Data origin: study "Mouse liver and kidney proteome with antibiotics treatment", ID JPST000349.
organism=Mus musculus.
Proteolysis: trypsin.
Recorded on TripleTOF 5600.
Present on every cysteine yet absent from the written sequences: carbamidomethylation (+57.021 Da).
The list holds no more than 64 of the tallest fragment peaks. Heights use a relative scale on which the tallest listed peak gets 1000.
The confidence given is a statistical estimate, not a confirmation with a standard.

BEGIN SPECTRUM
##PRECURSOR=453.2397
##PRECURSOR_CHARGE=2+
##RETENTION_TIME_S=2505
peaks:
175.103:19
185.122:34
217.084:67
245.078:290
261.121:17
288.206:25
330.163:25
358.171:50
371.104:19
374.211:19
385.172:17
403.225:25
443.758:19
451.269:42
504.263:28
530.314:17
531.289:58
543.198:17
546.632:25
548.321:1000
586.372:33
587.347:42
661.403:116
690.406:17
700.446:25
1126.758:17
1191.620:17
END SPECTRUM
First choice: DEIPYLR
Probability correct: 0.99
Chemical formula: C41H64N10O13; Error: -0.6 ppm; Matched intensity: 77%; Bonds covered: 4 of 6
Annotated peaks: 217.084 a_2, 245.078 b_2, 288.206 y_2, 330.163 a_3, 374.211 int(IPY), 451.269 y_3, 530.314 y_4-H2O, 548.321 y_4, 661.403 y_5